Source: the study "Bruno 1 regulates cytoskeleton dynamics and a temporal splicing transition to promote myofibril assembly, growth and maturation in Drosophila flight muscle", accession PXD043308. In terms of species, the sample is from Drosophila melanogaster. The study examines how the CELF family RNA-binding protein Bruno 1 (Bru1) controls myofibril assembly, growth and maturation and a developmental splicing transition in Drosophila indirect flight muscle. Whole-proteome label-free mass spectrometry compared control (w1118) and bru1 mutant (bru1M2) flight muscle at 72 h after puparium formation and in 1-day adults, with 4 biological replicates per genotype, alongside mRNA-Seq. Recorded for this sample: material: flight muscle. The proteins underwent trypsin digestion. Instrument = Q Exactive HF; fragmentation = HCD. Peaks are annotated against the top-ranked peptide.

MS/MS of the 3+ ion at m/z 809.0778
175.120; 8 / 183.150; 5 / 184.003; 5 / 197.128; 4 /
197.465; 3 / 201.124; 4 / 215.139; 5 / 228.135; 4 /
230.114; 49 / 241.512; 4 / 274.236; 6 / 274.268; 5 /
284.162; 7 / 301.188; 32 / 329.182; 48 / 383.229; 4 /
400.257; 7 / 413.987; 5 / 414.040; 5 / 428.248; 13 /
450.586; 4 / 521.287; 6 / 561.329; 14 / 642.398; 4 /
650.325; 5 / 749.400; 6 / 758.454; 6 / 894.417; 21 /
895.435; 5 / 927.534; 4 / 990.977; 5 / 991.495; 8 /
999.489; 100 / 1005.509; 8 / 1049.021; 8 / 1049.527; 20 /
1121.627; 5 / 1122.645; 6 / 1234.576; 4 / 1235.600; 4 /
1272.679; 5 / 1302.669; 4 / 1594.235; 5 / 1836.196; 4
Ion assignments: y1+ 175.120; int. VP 197.128; int. QV 228.135; b3+ 230.114; a4+ 301.188; b4+ 329.182; a5+ 400.257; b5+ 428.248; y4+ 521.287; y5+ 650.325; y6+ 749.400; y15++ 894.417; y17-NH3++ 990.977; y17++ 999.489; y8+ 1005.509; y18++ 1049.021; y18++ isotope 1049.527
Suggested sequence: TGAVVPLPTSVFNDQQVEQAFR + a sodium ion in place of a proton (+21.982 Da) (site open), 0.40
Measured neutral mass: 2424.212 Da